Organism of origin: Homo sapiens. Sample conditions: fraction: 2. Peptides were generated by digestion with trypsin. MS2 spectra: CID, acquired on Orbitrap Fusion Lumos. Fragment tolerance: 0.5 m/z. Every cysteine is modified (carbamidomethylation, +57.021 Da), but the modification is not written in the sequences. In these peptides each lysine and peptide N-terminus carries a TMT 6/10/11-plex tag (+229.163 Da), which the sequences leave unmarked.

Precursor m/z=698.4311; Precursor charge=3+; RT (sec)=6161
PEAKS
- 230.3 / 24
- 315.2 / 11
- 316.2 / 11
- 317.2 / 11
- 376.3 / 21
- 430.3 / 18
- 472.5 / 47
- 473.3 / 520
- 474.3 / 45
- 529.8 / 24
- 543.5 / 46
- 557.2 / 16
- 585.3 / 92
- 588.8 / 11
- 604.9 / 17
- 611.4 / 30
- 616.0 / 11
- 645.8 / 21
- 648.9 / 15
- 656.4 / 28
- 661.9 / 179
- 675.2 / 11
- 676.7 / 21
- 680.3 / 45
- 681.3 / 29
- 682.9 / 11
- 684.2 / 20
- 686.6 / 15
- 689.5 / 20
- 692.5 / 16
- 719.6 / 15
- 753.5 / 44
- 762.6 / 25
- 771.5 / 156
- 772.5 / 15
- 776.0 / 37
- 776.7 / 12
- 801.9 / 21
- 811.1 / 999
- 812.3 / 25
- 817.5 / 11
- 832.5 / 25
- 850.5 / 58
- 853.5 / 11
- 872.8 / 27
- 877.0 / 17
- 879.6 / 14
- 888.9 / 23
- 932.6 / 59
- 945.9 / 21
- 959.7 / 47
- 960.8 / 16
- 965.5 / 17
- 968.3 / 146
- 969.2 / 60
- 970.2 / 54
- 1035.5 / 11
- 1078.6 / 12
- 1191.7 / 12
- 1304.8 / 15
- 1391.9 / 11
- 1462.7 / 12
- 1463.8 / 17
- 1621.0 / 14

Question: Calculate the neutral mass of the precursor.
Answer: 2092.271 Da, which is the difference m/z − 1.00728 multiplied by 3.

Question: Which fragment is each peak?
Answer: y1 +K 376.3, y2 +P 473.3, y5^2 +IKD 529.8, y6^2 +Y 611.4, y7^2 +T 661.9, y9^2 +ID 776.0, y10^2 +L 832.5, b2 +SL 430.3, b3 +L 543.5, b4 +I 656.4, b5 +D 771.5, b10 1621.0, b10^2 811.1, b10-H2O^2 801.9, b11-H2O^2 850.5, y2 isotope 474.3, b5 isotope 772.5

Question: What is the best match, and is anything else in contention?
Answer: SLLIDTYIKDPK - almost certain